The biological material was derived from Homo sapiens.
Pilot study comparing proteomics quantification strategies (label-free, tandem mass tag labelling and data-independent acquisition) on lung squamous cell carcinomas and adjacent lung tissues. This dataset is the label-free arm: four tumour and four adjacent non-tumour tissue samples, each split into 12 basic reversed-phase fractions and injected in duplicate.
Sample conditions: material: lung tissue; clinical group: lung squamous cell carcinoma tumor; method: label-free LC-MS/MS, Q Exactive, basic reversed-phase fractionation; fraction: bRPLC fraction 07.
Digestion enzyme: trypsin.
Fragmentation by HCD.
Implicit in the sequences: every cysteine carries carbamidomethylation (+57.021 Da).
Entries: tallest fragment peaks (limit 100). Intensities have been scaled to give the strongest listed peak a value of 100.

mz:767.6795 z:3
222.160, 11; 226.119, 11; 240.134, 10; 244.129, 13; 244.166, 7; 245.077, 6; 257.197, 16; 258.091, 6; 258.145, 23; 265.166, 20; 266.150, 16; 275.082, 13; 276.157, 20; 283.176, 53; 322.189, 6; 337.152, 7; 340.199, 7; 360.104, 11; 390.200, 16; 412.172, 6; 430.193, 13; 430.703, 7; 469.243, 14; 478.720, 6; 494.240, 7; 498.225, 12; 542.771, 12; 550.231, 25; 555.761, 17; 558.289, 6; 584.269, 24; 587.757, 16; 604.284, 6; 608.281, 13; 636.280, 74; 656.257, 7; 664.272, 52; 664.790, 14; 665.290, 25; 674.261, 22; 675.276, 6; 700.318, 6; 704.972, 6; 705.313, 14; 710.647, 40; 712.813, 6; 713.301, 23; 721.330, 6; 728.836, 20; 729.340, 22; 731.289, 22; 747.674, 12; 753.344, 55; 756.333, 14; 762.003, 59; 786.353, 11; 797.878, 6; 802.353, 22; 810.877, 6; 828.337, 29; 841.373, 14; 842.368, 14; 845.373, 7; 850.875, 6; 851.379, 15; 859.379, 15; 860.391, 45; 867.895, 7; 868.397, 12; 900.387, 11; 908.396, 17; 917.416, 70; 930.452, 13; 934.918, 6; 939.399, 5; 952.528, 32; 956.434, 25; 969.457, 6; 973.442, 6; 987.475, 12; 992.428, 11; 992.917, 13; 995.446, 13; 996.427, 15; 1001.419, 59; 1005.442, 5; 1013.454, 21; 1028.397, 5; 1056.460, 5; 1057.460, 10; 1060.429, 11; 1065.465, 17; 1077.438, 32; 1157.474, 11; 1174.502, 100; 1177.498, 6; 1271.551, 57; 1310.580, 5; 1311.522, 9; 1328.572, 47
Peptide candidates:
#1 [Carbamyl]-KKGEDEDKGPPCGPVNCNEK | high
Mass error: +0.2 ppm; Explained intensity: 68%; Bonds covered: 16 of 19; Residues the ladder does not order: G3-E4, P14-V15, E19-K20
Identified fragments: 244.129 [internal DK]; 245.077 [internal ED]; 258.091 [internal PC]; 258.145 [y2-H2O]; 275.082 [internal NC]; 276.157 [y2]; 283.176 [b2-NH3]; 340.199 [b3-NH3]; 360.104 [internal DED]; 390.200 [y3]; 430.193 [internal KGED]; 430.703 [y7^2]; 469.243 [b4-NH3]; 478.720 [b8-NH3^2]; 550.231 [y4]; 555.761 [b10-NH3^2]; 584.269 [b5-NH3]; 587.757 [y10^2]; 604.284 [b11-NH3^2]; 636.280 [y11^2]; 664.272 [y5]; 664.790 [y12^2]; 710.647 [y19^3]; 712.813 [b13-NH3^2]; 713.301 [b6-NH3]; 721.330 [b13^2]; 728.836 [y13^2]; 729.340 [y13^2 isotope]; 762.003 [p-NH3^3]; 786.353 [y14^2]; 810.877 [b15-NH3^2]; 828.337 [b7-NH3]; 845.373 [b7]; 850.875 [y15^2]; 860.391 [y7]; 867.895 [b16-NH3^2]; 868.397 [b16-NH3^2 isotope]; 900.387 [y8-NH3]; 908.396 [y16^2]; 917.416 [y8]; 956.434 [b17^2]; 992.428 [y18-H2O^2]; 992.917 [y18-NH3^2]; 1001.419 [y18^2]; 1013.454 [b18^2]; 1056.460 [y19-H2O^2]; 1060.429 [y9-NH3]; 1065.465 [y19^2]; 1077.438 [y9]; 1157.474 [y10-NH3]; 1174.502 [y10]; 1271.551 [y11]; 1310.580 [y12-H2O]; 1328.572 [y12]